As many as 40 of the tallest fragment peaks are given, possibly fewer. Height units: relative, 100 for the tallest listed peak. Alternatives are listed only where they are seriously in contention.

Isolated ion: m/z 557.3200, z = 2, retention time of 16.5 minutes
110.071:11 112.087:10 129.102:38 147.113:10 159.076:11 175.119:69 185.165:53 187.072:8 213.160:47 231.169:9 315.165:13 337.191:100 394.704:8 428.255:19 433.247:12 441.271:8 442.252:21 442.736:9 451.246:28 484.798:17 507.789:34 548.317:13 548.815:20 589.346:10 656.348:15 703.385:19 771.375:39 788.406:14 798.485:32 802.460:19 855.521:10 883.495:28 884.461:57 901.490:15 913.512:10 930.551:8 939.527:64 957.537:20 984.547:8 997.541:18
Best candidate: VLLDVQRDR [90%]
Chemical formula: C47H84N16O15; Monoisotopic mass: 1112.6302 Da; Precursor mass error: -4.3 ppm; Matched intensity: 65%; Bonds covered: 5 of 8; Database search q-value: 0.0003; Neutral mass: 1112.625 Da
Peak labels: 337.191 (y5++); 175.119 (y1); 939.527 (b8); 884.461 (y7-NH3); 185.165 (a2); 213.160 (b2); 771.375 (y6-NH3); 507.789 (y8++); 451.246 (y7++); 548.815 (parent-NH3++); 997.541 (y8-NH3); 656.348 (y5-NH3); 901.490 (y7); 788.406 (y6); 548.317 (parent-H2O++); 112.087 (immonium R-NH3); 442.736 (y7-NH3++); 441.271 (b4); 394.704 (y6++)
Apparently also in the isolation window: GQKVNPIGFR (2+, m/z 558.32): 589.346 (y5); 703.385 (y6); 802.460 (y7); 930.551 (y8)

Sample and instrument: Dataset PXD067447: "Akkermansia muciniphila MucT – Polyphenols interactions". Sample origin: Akkermansia muciniphila ATCC BAA-835. Sample details: strain: MucT (ATCC BAA-835); material: cells; medium: basal medium; treatment: vehicle control; time: 12 h. enzyme=trypsin. Fragmentation by HCD; spectra measured on Orbitrap Exploris 480.